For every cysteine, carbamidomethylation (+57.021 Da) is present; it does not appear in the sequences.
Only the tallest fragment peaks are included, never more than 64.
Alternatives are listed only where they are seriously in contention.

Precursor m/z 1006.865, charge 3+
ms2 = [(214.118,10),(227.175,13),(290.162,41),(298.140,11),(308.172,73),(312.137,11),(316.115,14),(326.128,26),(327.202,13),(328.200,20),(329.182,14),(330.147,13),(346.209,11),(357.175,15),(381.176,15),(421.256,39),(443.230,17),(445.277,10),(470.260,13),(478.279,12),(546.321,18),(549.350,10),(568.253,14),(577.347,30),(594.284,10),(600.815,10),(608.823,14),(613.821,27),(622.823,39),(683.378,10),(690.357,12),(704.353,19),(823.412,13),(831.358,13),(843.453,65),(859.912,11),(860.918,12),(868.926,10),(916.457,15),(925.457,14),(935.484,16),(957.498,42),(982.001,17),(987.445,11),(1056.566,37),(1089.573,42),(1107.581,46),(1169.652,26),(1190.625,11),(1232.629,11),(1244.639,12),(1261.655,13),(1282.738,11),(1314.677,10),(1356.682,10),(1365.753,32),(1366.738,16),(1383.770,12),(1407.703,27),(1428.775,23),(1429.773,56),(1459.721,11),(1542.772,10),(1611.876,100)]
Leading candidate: HGIIGVGSVDATHYPMTLIVNPAETVQAK
Estimated probability: 0.99
Modifications: none
Molecular formula: C134H216N36O41S
Calculated mass: 3017.5644 Da
Share of listed intensity explained: 70%
Bond coverage: 17 of 28
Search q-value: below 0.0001
Observed mass: 3017.573 Da
Order not shown by the fragments: H1-I3, G7-D10, A11-T12, P15-M16, P22-E24, Q27-K29
Peak annotations:
m/z 346.21: y3 +QAK
m/z 445.28: y4 +V
m/z 546.32: y5 +T
m/z 843.45: y8 +PAE
m/z 957.50: y9 +N
m/z 1056.57: y10 +V
m/z 1169.65: y11 +I
m/z 1282.74: y12 +L
m/z 1383.77: y13 +T
m/z 1611.88: y15 +PM
m/z 308.17: b3 +HGI
m/z 421.26: b4 +I
m/z 478.28: b5 +G
m/z 577.35: b6 +V
m/z 935.48: b10
m/z 1107.58: b12 +AT
m/z 1244.64: b13 +H
m/z 622.82: b13 2+
m/z 1407.70: b14 +Y
m/z 704.35: b14 2+
m/z 868.93: b17 2+ +PMT
m/z 925.46: b18 2+ +L
m/z 982.00: b19 2+ +I
m/z 328.20: y3-H2O
m/z 329.18: y3-NH3
m/z 290.16: b3-H2O
m/z 1089.57: b12-H2O
m/z 613.82: b13-H2O 2+
m/z 859.91: b17-H2O 2+
m/z 916.46: b18-H2O 2+
m/z 549.35: a6
m/z 214.12: internal VN
m/z 227.18: internal II
m/z 298.14: internal PAE
m/z 312.14: internal PMT-H2O
m/z 327.20: internal IVN
m/z 330.15: internal PMT
m/z 443.23: internal PMTL

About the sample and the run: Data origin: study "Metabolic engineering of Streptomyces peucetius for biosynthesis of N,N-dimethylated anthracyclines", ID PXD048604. Source organism: Streptomyces peucetius subsp. caesius. Proteolysis: trypsin. Instrument and fragmentation method: Q Exactive HF, HCD.